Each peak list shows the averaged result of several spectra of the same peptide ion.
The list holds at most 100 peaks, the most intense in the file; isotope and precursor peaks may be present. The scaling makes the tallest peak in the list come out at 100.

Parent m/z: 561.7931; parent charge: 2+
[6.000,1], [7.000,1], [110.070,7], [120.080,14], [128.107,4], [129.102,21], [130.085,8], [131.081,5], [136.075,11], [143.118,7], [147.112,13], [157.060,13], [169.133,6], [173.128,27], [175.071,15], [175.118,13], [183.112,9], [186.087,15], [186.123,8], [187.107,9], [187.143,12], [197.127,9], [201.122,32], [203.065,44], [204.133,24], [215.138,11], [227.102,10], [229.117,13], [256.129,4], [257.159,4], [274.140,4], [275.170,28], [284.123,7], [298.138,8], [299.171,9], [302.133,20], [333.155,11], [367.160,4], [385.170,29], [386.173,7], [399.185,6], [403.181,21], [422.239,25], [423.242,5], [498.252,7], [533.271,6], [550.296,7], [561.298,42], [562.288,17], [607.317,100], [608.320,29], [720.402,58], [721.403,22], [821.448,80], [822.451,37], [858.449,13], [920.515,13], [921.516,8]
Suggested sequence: SDVTLGQFAGK (prob. 99%)
Modifications: none
Molecular formula: C49H79N13O17
Matched intensity: 81%
Protein match: Thiol peroxidase (tpx, P0A862)
Residues: 36-46
Order not fixed by the main ion series: S1-D2
Labelled peaks:
- y6, 607.32
- y8, 821.45
- y7, 720.40
- b2, 203.07
- y8 iso1, 822.45
- internal-VT, 201.12
- y6 iso1, 608.32
- b4-H2O, 385.17
- y3, 275.17
- internal-VT-CO, 173.13
- y4, 422.24
- y2, 204.13
- y7 iso1, 721.40
- y1-H2O, 129.10
- b4, 403.18
- b3, 302.13
- a2, 175.07
- internal-GQ, 186.09
- imm. F, 120.08
- y1, 147.11
- y9, 920.52
- internal-TL-CO, 187.14
- internal-TL, 215.14
- internal-GQF, 333.16
- internal-VT-H2O, 183.11
- y2-NH3, 187.11
- internal-LGQ, 299.17
- internal-TL-H2O, 197.13
- y9 iso1, 921.52
- y1-NH3, 130.09
- y2-H2O, 186.12
- y5, 550.30
- b3-H2O, 284.12
- b4-H2O iso1, 386.17
- b5-H2O, 498.25
- y5-NH3, 533.27
- y4 iso1, 423.24
- a3, 274.14
- y3-H2O, 257.16

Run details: Sample species: Escherichia coli. Precursors were fragmented using HCD.